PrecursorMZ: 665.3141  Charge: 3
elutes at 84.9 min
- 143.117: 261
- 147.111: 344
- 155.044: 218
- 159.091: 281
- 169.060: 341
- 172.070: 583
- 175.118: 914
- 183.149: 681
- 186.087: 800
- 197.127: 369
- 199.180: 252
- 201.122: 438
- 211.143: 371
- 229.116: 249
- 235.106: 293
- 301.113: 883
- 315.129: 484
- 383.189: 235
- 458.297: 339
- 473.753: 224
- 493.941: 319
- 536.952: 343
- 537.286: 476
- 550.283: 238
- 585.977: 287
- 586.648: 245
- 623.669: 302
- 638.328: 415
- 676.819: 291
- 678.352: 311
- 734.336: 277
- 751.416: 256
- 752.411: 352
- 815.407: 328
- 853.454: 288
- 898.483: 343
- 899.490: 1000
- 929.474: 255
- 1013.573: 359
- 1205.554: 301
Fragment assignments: y1 at 175.118; b3 at 301.113; b2 at 172.070; y6 at 815.407; y5 at 678.352; y9 at 1205.554; y10^2 at 676.819; y11^2 at 734.336; b2-NH3 at 155.044
Sequence: NGEIIDFEFNHNELFR
Certainty: 99%
Modified residues: none; Calculated mass: 1992.9330 Da; Intensity explained: 26%; Cleavages seen: 8 of 15; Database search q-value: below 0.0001; Protein: CMP/dCMP-type deaminase domain-containing protein (NITMOv2_1374, A0A0K2G9Z9); Position in protein: 154-169; Taxon: Nitrospira moscoviensis

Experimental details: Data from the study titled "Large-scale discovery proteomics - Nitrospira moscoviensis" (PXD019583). Sample species: Nitrospira moscoviensis. The sample: run type: fraction series; strain: M-1; genome: NZ_CP011801.1; material: cells; medium: NOB mineral salts medium with nitrite; setting: membrane bioreactor, steady state; extract: soluble protein fraction, high pH reversed-phase fractionated; fraction: high pH fraction 6. The sample was digested using trypsin. Mass spectrometer: Q Exactive.